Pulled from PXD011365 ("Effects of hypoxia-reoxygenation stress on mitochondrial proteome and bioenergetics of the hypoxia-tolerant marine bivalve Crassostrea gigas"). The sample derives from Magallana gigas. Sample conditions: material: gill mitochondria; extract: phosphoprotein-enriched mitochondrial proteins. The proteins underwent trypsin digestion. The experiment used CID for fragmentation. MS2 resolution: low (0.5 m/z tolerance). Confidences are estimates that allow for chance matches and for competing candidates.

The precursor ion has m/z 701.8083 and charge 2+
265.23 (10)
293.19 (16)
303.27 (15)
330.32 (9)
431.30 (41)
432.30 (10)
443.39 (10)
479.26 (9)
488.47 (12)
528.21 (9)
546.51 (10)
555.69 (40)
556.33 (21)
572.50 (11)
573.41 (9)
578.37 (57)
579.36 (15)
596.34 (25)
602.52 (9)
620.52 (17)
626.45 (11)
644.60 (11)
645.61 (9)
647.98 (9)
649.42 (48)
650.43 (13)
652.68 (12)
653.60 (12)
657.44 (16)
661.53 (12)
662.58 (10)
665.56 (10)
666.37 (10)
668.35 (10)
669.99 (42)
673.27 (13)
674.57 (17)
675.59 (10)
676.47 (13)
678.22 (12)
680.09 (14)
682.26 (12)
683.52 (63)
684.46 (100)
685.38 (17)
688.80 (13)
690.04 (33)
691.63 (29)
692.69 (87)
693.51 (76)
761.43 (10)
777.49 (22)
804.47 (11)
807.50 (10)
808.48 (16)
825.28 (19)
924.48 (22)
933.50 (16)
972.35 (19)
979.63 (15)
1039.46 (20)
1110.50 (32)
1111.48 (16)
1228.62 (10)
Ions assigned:
mz,ion
303.27,y2 +QR
431.30,y3 +Q
578.37,y4 +F
649.42,y5 +A
777.49,y6 +Q
924.48,y7 +M[+15.9949]
1039.46,y8 +D
1110.50,y9 +A
555.69,y9^2
620.52,y10^2 +E
293.19,b2 +YE
479.26,b4 +AD
825.28,b7 +M[+15.9949]QA
972.35,b8 +F
1228.62,b10 +QQ
265.23,a2
692.69,prec-H2O^2
432.30,y3 M+1
579.36,y4 M+1
650.43,y5 M+1
1111.48,y9 M+1
Shortlist:
1. YEADM[+15.9949]QAFQQR (0.99)
Modifications: oxidation on M5; Molecular formula: C59H87N17O21S; Calculated mass: 1401.5983 Da; Precursor error: +2.7 ppm; Explained intensity: 40%; Bond coverage: 10 of 10; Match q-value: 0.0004; Precursor neutral mass: 1401.602 Da; Order not fixed by the main ion series: none